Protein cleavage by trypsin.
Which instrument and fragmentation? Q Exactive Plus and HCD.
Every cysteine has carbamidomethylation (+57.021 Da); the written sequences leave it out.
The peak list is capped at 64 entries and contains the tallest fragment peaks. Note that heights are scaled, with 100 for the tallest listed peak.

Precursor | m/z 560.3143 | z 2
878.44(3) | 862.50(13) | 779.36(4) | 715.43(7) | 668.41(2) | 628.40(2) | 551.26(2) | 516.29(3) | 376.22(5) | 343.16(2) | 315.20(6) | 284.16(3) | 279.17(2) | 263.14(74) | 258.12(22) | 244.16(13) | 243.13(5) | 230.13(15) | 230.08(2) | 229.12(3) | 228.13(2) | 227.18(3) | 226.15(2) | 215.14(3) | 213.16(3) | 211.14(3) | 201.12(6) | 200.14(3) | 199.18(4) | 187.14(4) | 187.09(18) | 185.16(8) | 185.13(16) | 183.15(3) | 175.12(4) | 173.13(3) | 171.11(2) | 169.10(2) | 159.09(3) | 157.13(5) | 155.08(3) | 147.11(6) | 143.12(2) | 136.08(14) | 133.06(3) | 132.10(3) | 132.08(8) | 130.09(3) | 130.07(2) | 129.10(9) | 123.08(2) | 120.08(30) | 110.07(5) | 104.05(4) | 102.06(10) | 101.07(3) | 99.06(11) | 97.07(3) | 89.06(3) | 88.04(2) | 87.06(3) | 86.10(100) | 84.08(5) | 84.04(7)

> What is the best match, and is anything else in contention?
AWFSSLLAPK
Match probability: 0.99

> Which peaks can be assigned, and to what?
y1+ (147.11), y2+ (244.16), y3+ (315.20), y6+ (628.40), y7+ (715.43), y8+ (862.50), b2+ (258.12), y1-H2O+ (129.10), y1-NH3+ (130.09), y2-H2O+ (226.15), a2+ (230.13), int LA-CO (157.13), int AP (169.10), int SL-CO (173.13), int LA (185.13), int LL-CO (199.18), int SL (201.12), int LL (227.18), imm. K-NH3 (84.08), imm. L/I (86.10), imm. F (120.08), imm. W (159.09)